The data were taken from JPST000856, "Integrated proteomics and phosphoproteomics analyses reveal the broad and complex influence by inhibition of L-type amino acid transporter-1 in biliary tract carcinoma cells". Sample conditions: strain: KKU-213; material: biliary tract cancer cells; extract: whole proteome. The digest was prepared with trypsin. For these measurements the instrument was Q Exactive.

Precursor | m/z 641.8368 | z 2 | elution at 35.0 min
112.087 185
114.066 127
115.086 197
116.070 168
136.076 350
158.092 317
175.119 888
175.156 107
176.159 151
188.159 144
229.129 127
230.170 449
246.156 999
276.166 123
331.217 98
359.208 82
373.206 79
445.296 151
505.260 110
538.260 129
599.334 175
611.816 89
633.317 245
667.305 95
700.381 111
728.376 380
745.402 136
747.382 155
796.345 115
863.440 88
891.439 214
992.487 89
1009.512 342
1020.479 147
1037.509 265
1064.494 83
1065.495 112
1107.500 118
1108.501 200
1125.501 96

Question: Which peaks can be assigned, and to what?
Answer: y(1) (175.12), y(2) (246.16), y(4) (538.26), y(5) (667.31), y(6) (796.35), b(1) (331.22), b(4) (745.40), b(4) 2+ (373.21), b(6) (1037.51), y(1)-NH3 (158.09), y(2)-NH3 (229.13), b(3)-NH3 (599.33), b(4)-NH3 (728.38), b(5)-NH3 (891.44), b(6)-NH3 (1020.48), a(6) (1009.51), prec-NH3 2+ (633.32), Imm-R-NH3 (112.09), Imm-Y (136.08), tag ion (230.17)

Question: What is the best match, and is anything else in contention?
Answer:
1. [+229.1629]-TREEYEAR 90%

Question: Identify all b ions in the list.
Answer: b1, b4 and b6.

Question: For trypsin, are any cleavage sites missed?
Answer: 1; cleavage was missed after R2.

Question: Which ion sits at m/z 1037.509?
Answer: Assignment for m/z 1037.509: b(6), i.e. the first 6 residues (TREEYE), charge 1+.